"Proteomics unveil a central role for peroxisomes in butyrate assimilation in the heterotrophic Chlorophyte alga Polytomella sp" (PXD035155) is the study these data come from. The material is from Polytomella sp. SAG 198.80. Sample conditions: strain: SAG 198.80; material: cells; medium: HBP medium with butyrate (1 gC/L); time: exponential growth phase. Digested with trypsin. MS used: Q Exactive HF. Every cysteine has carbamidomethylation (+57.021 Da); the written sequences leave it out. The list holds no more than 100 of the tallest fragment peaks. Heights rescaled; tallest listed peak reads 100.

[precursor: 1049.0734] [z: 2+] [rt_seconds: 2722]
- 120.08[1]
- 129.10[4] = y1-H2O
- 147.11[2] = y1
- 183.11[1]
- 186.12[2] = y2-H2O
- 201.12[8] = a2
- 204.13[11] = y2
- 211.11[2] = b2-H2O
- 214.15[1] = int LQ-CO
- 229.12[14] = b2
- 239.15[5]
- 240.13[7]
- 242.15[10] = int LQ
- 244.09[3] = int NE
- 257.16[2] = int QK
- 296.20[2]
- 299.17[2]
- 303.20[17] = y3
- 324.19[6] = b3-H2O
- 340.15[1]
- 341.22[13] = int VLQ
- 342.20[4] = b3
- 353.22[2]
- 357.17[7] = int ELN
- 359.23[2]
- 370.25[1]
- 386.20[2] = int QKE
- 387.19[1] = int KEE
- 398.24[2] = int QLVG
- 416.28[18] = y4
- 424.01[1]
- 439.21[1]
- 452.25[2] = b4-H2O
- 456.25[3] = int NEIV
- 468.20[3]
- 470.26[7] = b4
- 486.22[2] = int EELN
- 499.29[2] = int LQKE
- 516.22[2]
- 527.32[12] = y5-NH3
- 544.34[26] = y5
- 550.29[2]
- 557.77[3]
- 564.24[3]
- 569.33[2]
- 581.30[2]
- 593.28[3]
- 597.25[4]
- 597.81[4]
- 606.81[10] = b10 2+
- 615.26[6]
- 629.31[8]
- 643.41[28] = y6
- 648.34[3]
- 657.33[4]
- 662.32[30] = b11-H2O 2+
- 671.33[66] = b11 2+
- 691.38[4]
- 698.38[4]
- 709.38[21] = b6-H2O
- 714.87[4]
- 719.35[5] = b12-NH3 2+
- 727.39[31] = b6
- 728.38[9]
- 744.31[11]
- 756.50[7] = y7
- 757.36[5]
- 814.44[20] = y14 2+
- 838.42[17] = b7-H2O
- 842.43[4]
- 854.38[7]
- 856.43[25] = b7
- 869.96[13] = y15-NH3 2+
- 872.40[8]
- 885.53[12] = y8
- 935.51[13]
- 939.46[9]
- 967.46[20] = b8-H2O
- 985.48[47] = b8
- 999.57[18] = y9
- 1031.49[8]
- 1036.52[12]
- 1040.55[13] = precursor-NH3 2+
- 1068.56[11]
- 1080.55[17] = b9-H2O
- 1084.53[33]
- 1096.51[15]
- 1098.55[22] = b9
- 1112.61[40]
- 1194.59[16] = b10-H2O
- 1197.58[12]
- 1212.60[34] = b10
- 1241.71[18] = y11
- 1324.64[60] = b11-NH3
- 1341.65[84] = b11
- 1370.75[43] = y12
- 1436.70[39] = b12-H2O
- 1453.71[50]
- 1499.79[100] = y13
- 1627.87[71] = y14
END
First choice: EVLQKEEELNEIVQLVGK (prob. 0.99)
Elemental formula: C92H157N23O32 | Precursor error: -2.0 ppm | Bond coverage: 16 of 17 | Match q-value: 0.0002 | From protein: H(+)-transporting two-sector ATPase (PPAR00522_LOCUS7494, A0A6U0VAK8) | Neutral mass: 2096.132 Da